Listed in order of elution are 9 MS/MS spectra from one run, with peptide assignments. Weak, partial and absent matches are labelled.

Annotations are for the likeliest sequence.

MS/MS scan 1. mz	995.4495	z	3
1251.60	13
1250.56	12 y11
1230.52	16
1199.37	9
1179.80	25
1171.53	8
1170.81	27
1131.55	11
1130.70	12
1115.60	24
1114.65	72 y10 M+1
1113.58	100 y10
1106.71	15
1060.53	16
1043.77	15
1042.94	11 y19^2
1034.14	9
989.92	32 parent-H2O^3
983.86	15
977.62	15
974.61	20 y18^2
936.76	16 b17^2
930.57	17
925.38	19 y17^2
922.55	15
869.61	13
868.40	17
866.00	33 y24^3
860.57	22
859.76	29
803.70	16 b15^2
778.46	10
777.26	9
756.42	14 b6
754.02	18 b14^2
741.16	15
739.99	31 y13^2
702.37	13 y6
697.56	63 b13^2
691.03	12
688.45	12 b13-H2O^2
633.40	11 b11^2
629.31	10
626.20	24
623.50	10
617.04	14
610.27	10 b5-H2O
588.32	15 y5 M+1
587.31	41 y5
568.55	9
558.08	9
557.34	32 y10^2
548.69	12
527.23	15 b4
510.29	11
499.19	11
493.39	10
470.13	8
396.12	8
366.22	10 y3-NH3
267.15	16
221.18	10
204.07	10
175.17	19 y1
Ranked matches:
1) MEEHTQGSHVEAGIVEHPNAEDFGHAR	almost certain

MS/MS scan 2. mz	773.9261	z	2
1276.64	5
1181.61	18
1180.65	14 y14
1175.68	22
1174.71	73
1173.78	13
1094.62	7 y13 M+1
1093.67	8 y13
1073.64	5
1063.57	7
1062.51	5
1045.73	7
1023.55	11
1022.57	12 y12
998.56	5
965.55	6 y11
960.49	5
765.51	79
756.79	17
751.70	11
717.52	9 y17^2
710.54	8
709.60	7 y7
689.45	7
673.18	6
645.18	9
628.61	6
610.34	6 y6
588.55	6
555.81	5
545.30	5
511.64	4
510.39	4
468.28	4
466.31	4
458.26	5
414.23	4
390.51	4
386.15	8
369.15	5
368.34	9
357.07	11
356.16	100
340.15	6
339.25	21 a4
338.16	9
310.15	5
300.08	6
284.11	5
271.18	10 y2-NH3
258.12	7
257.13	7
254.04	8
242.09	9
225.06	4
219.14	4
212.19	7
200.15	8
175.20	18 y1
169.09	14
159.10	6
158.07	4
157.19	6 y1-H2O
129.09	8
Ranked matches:
1) IGPVSAGGGAAVGGHAIR	highly likely

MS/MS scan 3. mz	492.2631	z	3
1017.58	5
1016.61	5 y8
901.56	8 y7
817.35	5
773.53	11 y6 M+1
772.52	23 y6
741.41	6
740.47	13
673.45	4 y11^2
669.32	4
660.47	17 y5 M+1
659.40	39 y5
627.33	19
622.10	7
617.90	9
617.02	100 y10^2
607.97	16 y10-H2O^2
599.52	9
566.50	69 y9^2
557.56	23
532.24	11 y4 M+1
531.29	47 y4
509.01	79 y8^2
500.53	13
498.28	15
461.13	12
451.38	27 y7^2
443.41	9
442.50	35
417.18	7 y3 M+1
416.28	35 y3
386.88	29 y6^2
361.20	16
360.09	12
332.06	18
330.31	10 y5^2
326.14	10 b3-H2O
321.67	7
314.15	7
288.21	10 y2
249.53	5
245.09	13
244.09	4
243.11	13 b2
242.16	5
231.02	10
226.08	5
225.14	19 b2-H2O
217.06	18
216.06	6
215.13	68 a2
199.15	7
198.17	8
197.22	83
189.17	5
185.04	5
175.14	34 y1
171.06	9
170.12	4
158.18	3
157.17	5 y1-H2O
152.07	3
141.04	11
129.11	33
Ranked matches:
1) ELTDDELKDKLR	almost certain

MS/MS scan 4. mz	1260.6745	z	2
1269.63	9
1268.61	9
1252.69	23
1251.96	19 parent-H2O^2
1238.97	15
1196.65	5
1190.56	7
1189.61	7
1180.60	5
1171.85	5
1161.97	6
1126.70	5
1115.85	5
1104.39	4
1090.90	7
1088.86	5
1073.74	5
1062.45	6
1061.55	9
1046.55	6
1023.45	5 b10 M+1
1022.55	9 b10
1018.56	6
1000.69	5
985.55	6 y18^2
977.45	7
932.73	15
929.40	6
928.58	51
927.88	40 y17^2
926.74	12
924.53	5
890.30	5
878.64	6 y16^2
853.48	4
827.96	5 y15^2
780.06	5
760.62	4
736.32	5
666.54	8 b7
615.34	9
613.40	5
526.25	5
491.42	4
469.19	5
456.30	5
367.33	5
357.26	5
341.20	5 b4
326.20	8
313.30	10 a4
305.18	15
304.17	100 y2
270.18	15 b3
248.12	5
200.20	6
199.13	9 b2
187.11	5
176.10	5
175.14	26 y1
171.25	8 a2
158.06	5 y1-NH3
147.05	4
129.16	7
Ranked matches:
1) VVAAPLDVTRPEQVTAAAQLADER	highly likely

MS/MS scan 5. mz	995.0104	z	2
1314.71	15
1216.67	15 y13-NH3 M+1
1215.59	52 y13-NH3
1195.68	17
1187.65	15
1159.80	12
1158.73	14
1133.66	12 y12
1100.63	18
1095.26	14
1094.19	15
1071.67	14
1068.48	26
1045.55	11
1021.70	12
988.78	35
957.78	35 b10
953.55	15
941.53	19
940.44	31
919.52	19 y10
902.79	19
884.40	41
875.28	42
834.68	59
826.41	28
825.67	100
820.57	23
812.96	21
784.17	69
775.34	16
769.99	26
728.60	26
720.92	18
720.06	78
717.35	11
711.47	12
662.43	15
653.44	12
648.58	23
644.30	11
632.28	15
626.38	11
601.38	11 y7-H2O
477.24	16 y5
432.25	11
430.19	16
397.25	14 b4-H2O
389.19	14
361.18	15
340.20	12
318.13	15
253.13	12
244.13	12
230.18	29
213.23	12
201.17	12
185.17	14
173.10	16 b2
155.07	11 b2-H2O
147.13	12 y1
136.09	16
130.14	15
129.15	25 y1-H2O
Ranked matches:
1) TALEGLGDVTLSVNAAGDTGK	highly likely

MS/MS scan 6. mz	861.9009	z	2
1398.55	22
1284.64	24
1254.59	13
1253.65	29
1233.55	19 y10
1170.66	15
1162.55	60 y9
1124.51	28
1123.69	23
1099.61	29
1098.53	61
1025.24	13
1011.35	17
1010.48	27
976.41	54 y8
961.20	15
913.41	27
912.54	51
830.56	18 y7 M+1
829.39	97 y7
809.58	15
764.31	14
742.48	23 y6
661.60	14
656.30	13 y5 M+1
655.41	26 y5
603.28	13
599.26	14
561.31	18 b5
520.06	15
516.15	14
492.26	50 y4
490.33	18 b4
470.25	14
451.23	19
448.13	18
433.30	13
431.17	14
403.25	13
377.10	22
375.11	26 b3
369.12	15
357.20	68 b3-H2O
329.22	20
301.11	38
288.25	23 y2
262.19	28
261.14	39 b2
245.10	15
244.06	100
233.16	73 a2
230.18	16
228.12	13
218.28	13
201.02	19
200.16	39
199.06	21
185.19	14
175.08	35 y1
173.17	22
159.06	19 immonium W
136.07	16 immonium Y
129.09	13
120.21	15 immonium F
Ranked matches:
1) IFNDAWM[Oxidation]SSYGFLR	almost certain

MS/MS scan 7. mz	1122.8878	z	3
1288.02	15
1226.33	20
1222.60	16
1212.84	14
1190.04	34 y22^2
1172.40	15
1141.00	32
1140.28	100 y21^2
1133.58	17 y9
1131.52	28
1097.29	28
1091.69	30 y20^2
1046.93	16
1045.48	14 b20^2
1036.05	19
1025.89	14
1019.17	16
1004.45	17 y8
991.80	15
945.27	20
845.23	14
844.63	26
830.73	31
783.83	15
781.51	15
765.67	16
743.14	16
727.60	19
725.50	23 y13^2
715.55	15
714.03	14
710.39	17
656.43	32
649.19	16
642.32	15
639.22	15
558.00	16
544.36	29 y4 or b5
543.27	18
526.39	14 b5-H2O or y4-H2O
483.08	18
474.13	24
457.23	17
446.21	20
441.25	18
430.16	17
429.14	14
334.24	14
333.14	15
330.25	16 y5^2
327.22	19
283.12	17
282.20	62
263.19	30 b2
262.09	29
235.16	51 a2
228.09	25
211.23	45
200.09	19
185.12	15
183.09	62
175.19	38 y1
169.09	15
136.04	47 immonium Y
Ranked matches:
1) YVAPIAFNIVPLAGNYVDDGSGETDEDQKLR	highly likely

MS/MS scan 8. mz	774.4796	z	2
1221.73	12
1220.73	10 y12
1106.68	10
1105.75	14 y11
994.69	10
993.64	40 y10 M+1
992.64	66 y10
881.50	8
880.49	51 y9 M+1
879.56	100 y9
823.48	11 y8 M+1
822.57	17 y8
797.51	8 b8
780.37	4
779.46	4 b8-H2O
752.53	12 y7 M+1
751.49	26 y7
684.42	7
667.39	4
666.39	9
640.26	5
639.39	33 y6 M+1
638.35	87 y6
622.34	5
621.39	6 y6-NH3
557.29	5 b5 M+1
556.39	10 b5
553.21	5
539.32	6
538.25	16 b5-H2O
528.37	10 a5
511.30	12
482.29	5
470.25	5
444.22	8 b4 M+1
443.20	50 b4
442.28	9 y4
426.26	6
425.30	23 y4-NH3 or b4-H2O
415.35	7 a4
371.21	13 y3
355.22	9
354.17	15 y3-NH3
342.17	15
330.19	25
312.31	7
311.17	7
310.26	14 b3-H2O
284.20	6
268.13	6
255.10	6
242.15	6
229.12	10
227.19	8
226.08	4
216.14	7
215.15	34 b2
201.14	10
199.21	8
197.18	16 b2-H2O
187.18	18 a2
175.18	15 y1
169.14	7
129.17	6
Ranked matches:
1) LTLDILGAIPVAPVR	almost certain

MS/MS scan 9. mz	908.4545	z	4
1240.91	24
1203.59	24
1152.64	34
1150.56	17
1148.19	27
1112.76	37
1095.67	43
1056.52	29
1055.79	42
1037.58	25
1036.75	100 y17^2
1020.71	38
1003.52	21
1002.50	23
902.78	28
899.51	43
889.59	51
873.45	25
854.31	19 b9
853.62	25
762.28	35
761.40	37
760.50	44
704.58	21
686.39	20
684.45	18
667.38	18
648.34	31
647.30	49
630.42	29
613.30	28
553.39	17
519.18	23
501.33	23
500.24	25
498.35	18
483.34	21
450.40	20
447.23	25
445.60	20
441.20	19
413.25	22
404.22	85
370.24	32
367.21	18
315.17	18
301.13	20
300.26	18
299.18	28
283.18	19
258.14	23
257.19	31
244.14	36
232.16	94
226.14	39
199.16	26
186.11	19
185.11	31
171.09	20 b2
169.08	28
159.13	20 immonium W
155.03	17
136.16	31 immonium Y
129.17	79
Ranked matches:
1) VAIPALTSTDYVNTIPTELEPWFPGDEDVERR	about even

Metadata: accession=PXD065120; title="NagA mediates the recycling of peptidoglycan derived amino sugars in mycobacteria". Source species: Mycolicibacterium smegmatis. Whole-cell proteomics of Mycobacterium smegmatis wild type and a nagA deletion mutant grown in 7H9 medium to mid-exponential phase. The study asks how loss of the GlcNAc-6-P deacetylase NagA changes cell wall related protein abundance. Sample details: material: whole cells; medium: Middlebrook 7H9; time: mid-exponential phase (OD600 0.8); genotype: nagA deletion mutant. Protein cleavage by trypsin. The data come from Orbitrap Fusion. Fragment m/z values are accurate only to about 0.5.